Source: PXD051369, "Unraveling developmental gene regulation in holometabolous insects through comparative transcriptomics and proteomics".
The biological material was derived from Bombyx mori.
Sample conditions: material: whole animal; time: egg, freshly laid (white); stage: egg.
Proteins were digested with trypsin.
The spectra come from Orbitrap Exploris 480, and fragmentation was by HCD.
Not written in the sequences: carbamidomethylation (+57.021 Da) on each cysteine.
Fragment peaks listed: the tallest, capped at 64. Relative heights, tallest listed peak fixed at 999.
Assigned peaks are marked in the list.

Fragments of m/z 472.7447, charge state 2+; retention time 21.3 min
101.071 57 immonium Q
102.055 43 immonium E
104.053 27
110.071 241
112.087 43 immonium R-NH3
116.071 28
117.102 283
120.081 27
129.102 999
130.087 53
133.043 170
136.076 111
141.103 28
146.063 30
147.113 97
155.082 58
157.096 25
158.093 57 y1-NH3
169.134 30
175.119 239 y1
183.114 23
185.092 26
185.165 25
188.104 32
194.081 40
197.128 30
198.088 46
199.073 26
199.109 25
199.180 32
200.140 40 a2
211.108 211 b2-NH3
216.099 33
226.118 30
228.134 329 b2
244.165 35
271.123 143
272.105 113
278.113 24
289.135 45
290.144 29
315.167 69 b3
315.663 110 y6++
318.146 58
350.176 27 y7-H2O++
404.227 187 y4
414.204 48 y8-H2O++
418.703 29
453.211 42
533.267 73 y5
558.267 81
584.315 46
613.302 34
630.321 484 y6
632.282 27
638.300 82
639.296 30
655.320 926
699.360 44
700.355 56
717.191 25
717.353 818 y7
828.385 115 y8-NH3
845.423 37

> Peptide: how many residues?
It contains 9 residues.

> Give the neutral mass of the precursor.
Take the m/z, subtract 1.00728, multiply what remains by 2, and you get 943.475 Da.

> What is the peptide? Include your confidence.
VQSPEGTAR [almost certain]

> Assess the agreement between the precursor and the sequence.
The error is +2.7 ppm, given a calculated m/z of 472.7434.